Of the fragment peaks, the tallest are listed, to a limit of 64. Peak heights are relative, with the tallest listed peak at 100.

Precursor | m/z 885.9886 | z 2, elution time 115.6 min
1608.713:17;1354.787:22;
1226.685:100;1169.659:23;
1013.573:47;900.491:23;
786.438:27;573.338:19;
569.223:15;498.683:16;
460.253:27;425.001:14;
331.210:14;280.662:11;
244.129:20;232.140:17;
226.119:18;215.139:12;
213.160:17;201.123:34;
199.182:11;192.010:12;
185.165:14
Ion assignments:
232.140 y2 +GR
331.210 y3 +V
460.253 y4 +E
573.338 y5 +L
786.438 y7 +NV
900.491 y8 +N
1013.573 y9 +I
1169.659 y11 +GV
1226.685 y12 +G
1354.787 y13 +K
201.123 b2 +TV
185.165 VI-CO internal
213.160 VI internal
244.129 DK internal
First choice: TVTDKGGVINNVLEVGR, probability 99%
Formula: C75H131N23O26
Intensity explained: 76%
Observed mass: 1769.963 Da
Order not shown by the fragments: T1-V2, T3-D4, G7-V8, N11-V12, G16-R17

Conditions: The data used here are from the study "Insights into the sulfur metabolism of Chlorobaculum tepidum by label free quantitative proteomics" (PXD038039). The sample was obtained from Chlorobaculum tepidum TLS. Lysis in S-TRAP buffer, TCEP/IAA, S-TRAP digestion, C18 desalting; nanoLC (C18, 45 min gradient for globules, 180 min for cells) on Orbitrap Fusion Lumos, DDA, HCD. Experimental condition: material: whole cell lysate; time: 40 hours post incubation. Protease: trypsin. Peptides were fragmented with HCD.